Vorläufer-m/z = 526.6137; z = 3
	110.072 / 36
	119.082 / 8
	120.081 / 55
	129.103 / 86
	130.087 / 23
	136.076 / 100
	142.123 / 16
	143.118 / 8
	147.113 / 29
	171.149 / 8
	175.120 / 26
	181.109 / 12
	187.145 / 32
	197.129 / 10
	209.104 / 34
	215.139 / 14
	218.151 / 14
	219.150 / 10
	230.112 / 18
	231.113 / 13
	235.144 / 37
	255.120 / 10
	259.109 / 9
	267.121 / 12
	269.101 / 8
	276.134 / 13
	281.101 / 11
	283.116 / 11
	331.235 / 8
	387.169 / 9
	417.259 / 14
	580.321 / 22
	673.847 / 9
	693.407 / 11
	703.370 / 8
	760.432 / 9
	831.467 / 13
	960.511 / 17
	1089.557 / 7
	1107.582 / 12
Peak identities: 147.11 -> y1 +K, 218.15 -> y2 +A, 331.24 -> y3 +L, 760.43 -> y7, 831.47 -> y8 +A, 960.51 -> y9 +E, 215.14 -> b2 +LT, 129.10 -> y1-H2O, 130.09 -> y1-NH3, 197.13 -> b2-H2O, 187.15 -> a2, 230.11 -> internal ATG, 120.08 -> imm F
Leading candidate: LTQFQEATGRDLAK, probability 0.90
PTMs: none
Elemental formula: C68H112N20O23
Calculated monoisotopic mass: 1576.8209 Da
Cleavages seen: 7 of 13

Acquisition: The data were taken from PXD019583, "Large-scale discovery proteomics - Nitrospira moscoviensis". Source organism: Nitrospira moscoviensis. Sample details: strain: M-1; genome: NZ_CP011801.1; material: cells; medium: NOB mineral salts medium with nitrite; setting: membrane bioreactor, steady state; extract: membrane protein fraction (DDM solubilised). The sample was digested using trypsin. Mass spectrometer: Q Exactive.